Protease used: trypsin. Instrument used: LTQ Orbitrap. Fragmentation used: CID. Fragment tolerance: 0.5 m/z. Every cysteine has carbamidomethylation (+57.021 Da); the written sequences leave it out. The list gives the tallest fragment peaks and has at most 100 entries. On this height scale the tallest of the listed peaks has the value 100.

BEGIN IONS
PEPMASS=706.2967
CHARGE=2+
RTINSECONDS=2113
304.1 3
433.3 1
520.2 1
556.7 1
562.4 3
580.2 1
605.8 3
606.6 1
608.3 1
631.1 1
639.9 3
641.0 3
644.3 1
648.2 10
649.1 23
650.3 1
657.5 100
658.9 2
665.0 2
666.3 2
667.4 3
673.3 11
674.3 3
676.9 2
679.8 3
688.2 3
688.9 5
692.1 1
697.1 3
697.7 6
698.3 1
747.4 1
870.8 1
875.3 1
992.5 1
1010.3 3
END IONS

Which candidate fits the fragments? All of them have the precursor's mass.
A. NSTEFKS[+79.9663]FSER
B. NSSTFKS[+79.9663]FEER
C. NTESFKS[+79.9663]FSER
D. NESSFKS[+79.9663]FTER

B

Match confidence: fairly high
Annotation: 304.1 y_2+; 605.8 y_9++; 648.2 b_6-NH3+; 1010.3 b_9-H3PO4+; 649.1 y_5-H3PO4+ or y_10++; 657.5 precursor-H3PO4++